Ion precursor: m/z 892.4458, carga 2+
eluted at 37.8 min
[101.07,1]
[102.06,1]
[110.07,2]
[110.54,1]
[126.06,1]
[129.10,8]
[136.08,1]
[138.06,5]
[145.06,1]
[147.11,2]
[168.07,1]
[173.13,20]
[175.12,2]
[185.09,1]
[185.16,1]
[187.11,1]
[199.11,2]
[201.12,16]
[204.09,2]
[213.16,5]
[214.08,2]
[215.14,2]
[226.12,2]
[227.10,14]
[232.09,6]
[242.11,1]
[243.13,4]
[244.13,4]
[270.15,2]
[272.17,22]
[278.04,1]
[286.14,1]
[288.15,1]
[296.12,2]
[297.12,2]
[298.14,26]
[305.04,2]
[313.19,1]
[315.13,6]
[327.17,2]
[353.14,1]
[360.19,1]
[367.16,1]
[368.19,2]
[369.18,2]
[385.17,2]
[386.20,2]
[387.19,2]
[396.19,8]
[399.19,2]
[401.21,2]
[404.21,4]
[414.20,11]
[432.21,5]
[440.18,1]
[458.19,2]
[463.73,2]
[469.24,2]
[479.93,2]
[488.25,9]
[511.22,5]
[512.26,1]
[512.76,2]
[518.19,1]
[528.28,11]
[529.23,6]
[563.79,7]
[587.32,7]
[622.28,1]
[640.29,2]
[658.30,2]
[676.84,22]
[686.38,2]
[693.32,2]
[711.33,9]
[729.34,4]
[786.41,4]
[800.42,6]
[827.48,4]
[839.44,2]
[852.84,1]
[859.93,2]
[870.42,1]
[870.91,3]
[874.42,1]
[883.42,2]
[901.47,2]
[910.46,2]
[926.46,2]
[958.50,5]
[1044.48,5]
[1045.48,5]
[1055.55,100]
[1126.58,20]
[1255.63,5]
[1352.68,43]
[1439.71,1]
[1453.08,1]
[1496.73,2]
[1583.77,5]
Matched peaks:
| m/z | ion |
|---|---|
| 175.12 | y1 |
| 272.17 | y2 |
| 401.21 | y3 |
| 488.25 | y4 |
| 587.32 | y5 |
| 686.38 | y6 |
| 800.42 | y7 |
| 901.47 | y8 |
| 958.50 | y9 |
| 1055.55 | y10 |
| 528.28 | y10++ |
| 1126.58 | y11 |
| 563.79 | y11++ |
| 1255.63 | y12 |
| 1352.68 | y13 |
| 676.84 | y13++ |
| 1439.71 | y14 |
| 1496.73 | y15 |
| 1583.77 | y16 |
| 201.12 | b2 |
| 288.15 | b3 |
| 432.21 | b5 |
| 658.30 | b7 |
| 729.34 | b8 |
| 270.15 | b3-H2O |
| 327.17 | b4-H2O |
| 414.20 | b5-H2O |
| 640.29 | b7-H2O |
| 711.33 | b8-H2O |
| 173.13 | a2 |
| 404.21 | a5 |
| 145.06 | int SG |
| 185.09 | int SP |
| 187.11 | int VS |
| 199.11 | int PE-CO |
| 214.08 | int SGS-H2O |
| 226.12 | int APG |
| 227.10 | int PE |
| 232.09 | int SGS |
| 242.11 | int GSP |
| 244.13 | int VSG |
| 298.14 | int PEA |
| 313.19 | int NVV |
| 385.17 | int SPEA |
| 469.24 | int PGTNV |
| 102.06 | Imm-E |
Top candidate: TVSGSPEAPGTNVVSEPR
Posterior probability: 99%
PTMs: none | Mass error: +1.3 ppm | Share of listed intensity explained: 76% | From protein: UBX domain-containing protein 6 (UBXN6, Q9BZV1) | Position in protein: 92-109 | Measured neutral mass: 1782.877 Da | Stretches of unproven order: T1-V2

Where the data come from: Sample source (organism): Homo sapiens. Recorded for this sample: material: bladder tissue; method: LC-MS/MS, Q Exactive HF. Dissociation method: HCD.